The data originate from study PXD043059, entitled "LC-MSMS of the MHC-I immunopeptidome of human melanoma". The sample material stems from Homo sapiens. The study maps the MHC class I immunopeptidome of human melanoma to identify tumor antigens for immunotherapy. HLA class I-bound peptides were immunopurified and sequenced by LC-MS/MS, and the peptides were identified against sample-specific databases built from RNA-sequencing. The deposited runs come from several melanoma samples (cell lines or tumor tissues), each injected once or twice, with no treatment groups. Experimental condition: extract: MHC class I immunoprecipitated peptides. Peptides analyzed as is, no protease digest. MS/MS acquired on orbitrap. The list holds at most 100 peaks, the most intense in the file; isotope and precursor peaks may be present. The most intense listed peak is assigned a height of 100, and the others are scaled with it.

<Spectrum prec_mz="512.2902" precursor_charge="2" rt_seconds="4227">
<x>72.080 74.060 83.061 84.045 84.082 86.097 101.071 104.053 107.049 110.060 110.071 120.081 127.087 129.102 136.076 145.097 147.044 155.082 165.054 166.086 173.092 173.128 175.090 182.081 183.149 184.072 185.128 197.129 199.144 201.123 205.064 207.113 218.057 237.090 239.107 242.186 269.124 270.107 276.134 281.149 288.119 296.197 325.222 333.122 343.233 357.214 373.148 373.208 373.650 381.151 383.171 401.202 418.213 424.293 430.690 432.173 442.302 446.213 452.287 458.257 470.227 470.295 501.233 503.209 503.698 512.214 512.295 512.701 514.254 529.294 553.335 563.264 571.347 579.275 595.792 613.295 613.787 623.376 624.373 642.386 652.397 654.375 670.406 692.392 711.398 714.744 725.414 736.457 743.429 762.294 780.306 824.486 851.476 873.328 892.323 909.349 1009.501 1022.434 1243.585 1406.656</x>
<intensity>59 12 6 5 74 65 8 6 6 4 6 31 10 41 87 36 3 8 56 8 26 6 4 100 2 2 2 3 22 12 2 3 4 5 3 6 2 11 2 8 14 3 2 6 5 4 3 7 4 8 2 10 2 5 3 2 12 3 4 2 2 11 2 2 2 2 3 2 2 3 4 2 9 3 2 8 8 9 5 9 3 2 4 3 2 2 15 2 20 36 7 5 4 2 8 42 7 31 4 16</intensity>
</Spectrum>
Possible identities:
#1 ATDIKITVY, 99%
Mods: none
Calculated mass: 1022.5648 Da
Precursor mass error: +1.0 ppm
Source protein: ADP-ribose glycohydrolase OARD1 (OARD1, Q9Y530)
Position in protein: 142-150
Measured neutral mass: 1022.566 Da
Interpreted peaks: imm V 72.08, imm T 74.06, imm K-NH3 84.08, imm L/I 86.10, imm Y 136.08, a(2) 145.10, b(2)-H2O 155.08, b(2) 173.09, int(TV-CO) 173.13, y(1) 182.08, int(TV) 201.12, int(IK) 242.19, b(3)-H2O 270.11, y(2) 281.15, b(3) 288.12, int(KIT-H2O) 325.22, int(KIT) 343.23, int(DIK) 357.21, a(4) 373.21, b(4) 401.20, int(KITV) 442.30, int(TDIK) 458.26, int(DIKI) 470.30, b(5) 529.29, y(5) 623.38, b(6) 642.39, b(7)-H2O 725.41, y(6) 736.46, b(7) 743.43, b(8)-H2O 824.49